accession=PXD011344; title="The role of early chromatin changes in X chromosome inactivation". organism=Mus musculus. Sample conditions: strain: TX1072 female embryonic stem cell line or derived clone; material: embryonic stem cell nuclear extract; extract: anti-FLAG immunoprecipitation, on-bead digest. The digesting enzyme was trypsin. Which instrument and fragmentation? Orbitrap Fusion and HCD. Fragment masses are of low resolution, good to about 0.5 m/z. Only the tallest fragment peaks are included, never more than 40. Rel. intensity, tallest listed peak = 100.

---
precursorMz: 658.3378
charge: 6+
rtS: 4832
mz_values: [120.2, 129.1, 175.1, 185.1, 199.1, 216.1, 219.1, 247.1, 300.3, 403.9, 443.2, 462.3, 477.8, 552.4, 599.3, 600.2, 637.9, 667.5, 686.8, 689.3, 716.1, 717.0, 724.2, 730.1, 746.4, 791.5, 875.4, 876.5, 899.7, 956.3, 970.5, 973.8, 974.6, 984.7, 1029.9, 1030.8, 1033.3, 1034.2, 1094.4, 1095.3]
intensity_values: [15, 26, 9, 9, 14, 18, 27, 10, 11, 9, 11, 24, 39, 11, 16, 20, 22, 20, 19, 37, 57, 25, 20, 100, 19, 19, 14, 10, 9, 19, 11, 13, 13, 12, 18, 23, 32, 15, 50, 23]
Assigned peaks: 175.1 [y(1)] | 462.3 [y(4)] | 599.3 [y(5)] | 300.3 [y(5)++] | 746.4 [y(6)] | 875.4 [y(7)] | 552.4 [y(9)++] | 667.5 [y(11)++] | 716.1 [y(12)++] | 791.5 [b(7)] | 956.3 [b(16)++] | 637.9 [b(16)+++] | 1029.9 [b(17)++] | 686.8 [b(17)+++] | 1094.4 [b(18)++] | 730.1 [b(18)+++] | 970.5 [y(8)-H2O] | 120.2 [imm F] | 876.5 [y(7) isotope]
Proposed sequence: KLADIIHHWNANRLDLFEISQPTEDLEFHGVMR [very likely]
Modified residues: none
Precursor error: +1.0 ppm
Intensity explained: 53%
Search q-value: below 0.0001
Source protein: Afadin (Afdn, Q9QZQ1)
Precursor neutral mass: 3943.983 Da